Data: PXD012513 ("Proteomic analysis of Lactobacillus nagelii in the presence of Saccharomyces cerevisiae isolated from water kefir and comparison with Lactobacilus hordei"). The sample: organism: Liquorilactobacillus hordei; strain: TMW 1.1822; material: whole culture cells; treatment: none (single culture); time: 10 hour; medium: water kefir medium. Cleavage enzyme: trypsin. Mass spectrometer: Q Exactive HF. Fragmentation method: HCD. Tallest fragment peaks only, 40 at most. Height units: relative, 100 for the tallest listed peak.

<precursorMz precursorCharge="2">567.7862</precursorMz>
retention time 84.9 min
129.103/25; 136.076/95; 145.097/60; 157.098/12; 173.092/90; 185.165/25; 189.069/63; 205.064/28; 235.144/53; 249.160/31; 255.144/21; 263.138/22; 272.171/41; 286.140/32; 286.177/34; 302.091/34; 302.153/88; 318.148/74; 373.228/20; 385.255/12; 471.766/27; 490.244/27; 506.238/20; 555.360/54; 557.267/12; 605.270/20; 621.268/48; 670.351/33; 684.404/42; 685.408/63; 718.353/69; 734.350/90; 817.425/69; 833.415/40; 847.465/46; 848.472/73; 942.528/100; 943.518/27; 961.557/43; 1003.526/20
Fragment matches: 272.171 -> y2 +PR, 506.238 -> y4 +M[Oxidation]S, 621.268 -> y5 +D, 734.350 -> y6 +L, 833.415 -> y7 +V, 1003.526 -> y9 +GL, 189.069 -> b2 +MG, 302.153 -> b3 +L, 255.144 -> y2-NH3, 557.267 -> y5-CH4SO, 670.351 -> y6-CH4SO
Best hit: MGLVLDM[Oxidation]SPR (good, 90%) or M[Oxidation]GLVLDMSPR (speculative, 5%)
The fragments leave the site open.
Mods: oxidation on M7
Chemical formula: C47H83N13O15S2
Explained intensity: 27%
Bonds covered: 7 of 9
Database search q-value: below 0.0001
Apparently also in the isolation window: TALYEGLLPR (2+, m/z 566.82): 173.092 -> b2, 286.177 -> b3, 385.255 -> y3, 555.360 -> y5, 684.404 -> y6, 847.465 -> y7